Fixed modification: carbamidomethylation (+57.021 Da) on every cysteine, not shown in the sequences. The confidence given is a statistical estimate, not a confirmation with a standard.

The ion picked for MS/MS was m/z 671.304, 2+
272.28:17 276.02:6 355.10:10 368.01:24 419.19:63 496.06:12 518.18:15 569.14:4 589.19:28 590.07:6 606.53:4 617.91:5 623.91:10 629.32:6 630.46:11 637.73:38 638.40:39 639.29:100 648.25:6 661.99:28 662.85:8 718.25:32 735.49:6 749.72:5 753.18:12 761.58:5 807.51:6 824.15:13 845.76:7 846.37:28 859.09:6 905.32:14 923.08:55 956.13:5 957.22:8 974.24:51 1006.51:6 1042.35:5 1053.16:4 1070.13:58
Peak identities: y(2) +PR at 272.28, y(3) +M[+15.9949] at 419.19, y(4) +V at 518.18, y(5) +A at 589.19, y(6) +E at 718.25, y(7) +Q at 846.37, y(8) +Q at 974.24, y(9)^2+ +Y at 569.14, b(3) +M[+15.9949]GY at 368.01, b(4) +Q at 496.06, b(5) +Q at 623.91, b(6) +E at 753.18, b(7) +A at 824.15, b(8) +V at 923.08, b(9) +M[+15.9949] at 1070.13, y(8)-NH3 at 957.22, b(8)-H2O at 905.32, b(9)-NH3 at 1053.16, a(9) at 1042.35, prec-H2O^2+ at 661.99, y(5) isotope at 590.07
Best hit: M[+15.9949]GYQQEAVM[+15.9949]PR
Assignment confidence: 99%
Molecular formula: C55H88N16O19S2 | Intensity explained: 64% | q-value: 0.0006 | Source protein: RimJ/RimL family protein N-acetyltransferase (C8U37_12334, A0A2T5IBS1) | Position in protein: 148-158 | Stretches of unproven order: M1-G2, P10-R11

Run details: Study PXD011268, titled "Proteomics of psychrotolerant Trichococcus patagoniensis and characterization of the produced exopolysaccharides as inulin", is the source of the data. Sample organism: Trichococcus patagoniensis. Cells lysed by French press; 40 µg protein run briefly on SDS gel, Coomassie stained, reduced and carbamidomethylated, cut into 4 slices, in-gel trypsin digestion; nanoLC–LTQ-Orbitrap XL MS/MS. Sample details: strain: DSM 18806T; material: cells; treatment: growth at 30 °C; extract: French press lysate, in-gel tryptic digest; fraction: gel slice d. The peptides come from proteins digested with trypsin. Precursor fragmentation: CID. Low-resolution MS/MS; allow 0.5 m/z on fragment masses.